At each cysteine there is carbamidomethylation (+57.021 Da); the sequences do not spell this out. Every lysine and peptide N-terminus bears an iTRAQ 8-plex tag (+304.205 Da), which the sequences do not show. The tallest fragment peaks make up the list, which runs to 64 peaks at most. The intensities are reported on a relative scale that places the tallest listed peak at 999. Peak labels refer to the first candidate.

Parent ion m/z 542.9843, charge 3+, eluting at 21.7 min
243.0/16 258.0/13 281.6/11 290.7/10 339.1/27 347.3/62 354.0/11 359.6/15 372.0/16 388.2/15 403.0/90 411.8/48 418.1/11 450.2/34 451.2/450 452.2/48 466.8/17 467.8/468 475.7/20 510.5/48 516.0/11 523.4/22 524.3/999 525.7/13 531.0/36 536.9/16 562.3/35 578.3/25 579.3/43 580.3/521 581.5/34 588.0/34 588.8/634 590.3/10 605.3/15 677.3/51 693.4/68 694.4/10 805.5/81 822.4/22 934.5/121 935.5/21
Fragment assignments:
y1 +K 451.2
y2 +E 580.3
y3 +L 693.4
y3++ 347.3
y4 +E 822.4
y4++ 411.8
y5++ +Q 475.7
b2 +LC 578.3
b3 +V 677.3
b5 +QE 934.5
b5++ 467.8
b6++ +L 524.3
b7++ +E 588.8
y2-H2O 562.3
y4-H2O++ or b4++ 403.0
b4 or y4-NH3 805.5
y1 M+1 452.2
y2 M+1 581.5
y3 M+1 694.4
b5 M+1 935.5
Candidate peptides: {"LCVQELEK": "99%"}
Modified residues: only the fixed ones
Calculated monoisotopic mass: 1625.9272 Da
Precursor error: +2.4 ppm
Cleavages seen: 6 of 7
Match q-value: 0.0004
From protein: Proteasome subunit beta type-4 (PRE1, P22141)
Position in protein: 163-170
Protein's organism: Saccharomyces cerevisiae

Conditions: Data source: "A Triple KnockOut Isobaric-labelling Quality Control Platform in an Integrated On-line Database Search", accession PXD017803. Sample organism: Saccharomyces cerevisiae. Proteins were digested with trypsin. The fragments were produced by CID. MS2 resolution: low (0.5 m/z tolerance).